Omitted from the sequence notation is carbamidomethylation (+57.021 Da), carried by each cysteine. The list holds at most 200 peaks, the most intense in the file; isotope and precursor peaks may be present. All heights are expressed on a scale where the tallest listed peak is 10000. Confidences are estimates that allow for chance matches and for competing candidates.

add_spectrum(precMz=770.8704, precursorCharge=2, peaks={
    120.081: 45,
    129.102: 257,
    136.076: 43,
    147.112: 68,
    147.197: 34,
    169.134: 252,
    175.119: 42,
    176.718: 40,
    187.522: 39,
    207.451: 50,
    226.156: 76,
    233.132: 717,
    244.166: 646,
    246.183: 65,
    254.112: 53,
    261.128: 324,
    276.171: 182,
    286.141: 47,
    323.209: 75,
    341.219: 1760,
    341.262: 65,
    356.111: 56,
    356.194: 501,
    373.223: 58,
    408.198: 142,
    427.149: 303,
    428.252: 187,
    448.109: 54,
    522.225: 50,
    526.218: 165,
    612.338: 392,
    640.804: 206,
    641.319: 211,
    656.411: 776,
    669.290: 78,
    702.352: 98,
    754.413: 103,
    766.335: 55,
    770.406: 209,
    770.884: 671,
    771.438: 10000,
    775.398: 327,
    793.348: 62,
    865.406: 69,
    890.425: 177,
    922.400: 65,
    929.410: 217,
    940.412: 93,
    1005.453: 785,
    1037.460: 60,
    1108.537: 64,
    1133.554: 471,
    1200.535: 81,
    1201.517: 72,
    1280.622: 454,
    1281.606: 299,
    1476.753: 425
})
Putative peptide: M(+15.99)IFKDDYPSSPPK
Estimated probability: 99%
Precursor error: -1.1 ppm
Share of listed intensity explained: 34%
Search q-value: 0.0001
Source protein: SFRICE_003562 (LOC118268950, A0A2H1VQQ8)
Measured neutral mass: 1539.726 Da
Stretches of unproven order: M1-I2, P8-S9
Assigned peaks: 341.219 y_3, 1005.453 y_9, 233.132 a_2, 244.166 y_2, 1133.554 y_10, 1280.622 y_11, 612.338 y_6, 775.398 y_7, 261.128 b_2, 129.102 y_1-H2O, 929.410 b_7, 428.252 y_4, 276.171 int FK, 890.425 y_8, 408.198 b_3, 702.352 b_6-CH4SO, 1200.535 b_10, 226.156 y_2-H2O, 323.209 y_3-H2O, 865.406 b_7-CH4SO, 147.112 y_1, 766.335 b_6, 522.225 int KDDY, 120.081 imm F, 136.076 imm Y

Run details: Species listed for the study: Spodoptera frugiperda and Trichoplusia ni. Recorded for this sample: strain: High Five; material: cells; extract: tryptic peptides, high pH reversed-phase prefractionated; method: MaxQuant Andromeda peak list, HCD FTMS. The peptides come from proteins digested with trypsin. Fragment m/z values are singly charged equivalents where a charge could be assigned, and as recorded otherwise.